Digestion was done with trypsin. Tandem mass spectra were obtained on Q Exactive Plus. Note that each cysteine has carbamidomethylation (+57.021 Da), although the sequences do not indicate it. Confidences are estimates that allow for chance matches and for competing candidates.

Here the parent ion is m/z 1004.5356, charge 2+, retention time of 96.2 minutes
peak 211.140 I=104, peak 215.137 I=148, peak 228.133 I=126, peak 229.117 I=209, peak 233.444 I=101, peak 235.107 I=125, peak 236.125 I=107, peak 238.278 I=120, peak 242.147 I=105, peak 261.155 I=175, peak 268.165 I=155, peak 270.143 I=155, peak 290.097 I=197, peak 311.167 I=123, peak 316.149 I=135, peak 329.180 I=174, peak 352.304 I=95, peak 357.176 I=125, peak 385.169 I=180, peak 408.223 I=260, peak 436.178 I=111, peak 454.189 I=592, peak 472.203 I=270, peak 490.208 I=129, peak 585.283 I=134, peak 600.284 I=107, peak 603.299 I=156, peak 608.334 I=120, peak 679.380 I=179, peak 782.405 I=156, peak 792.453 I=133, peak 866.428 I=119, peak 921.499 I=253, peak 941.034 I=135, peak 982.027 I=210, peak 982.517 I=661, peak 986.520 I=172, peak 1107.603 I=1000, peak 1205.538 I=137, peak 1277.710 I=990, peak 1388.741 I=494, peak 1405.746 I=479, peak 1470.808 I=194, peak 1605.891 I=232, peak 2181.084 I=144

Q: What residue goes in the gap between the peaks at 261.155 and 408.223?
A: The two peaks differ by 147.068; this matches phenylalanine (F), residue mass 147.068.

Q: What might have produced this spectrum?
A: SDSLSIQGISVEIASLFNK 0.99

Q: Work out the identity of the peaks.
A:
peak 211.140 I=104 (n/a), peak 215.137 I=148 (n/a), peak 228.133 I=126 (n/a), peak 229.117 I=209 (int VE), peak 233.444 I=101 (n/a), peak 235.107 I=125 (n/a), peak 236.125 I=107 (n/a), peak 238.278 I=120 (n/a), peak 242.147 I=105 (int IQ), peak 261.155 I=175 (y2), peak 268.165 I=155 (n/a), peak 270.143 I=155 (n/a), peak 290.097 I=197 (b3), peak 311.167 I=123 (n/a), peak 316.149 I=135 (int DSL), peak 329.180 I=174 (int SIQ), peak 352.304 I=95 (n/a), peak 357.176 I=125 (n/a), peak 385.169 I=180 (b4-H2O), peak 408.223 I=260 (y3), peak 436.178 I=111 (n/a), peak 454.189 I=592 (n/a), peak 472.203 I=270 (b5-H2O), peak 490.208 I=129 (b5), peak 585.283 I=134 (b6-H2O), peak 600.284 I=107 (n/a), peak 603.299 I=156 (b6), peak 608.334 I=120 (y5), peak 679.380 I=179 (y6), peak 782.405 I=156 (n/a), peak 792.453 I=133 (y7), peak 866.428 I=119 (n/a), peak 921.499 I=253 (y8), peak 941.034 I=135 (n/a), peak 982.027 I=210 (n/a), peak 982.517 I=661 (n/a), peak 986.520 I=172 (n/a), peak 1107.603 I=1000 (y10), peak 1205.538 I=137 (n/a), peak 1277.710 I=990 (y12), peak 1388.741 I=494 (y13-NH3), peak 1405.746 I=479 (y13), peak 1470.808 I=194 (n/a), peak 1605.891 I=232 (y15), peak 2181.084 I=144 (n/a)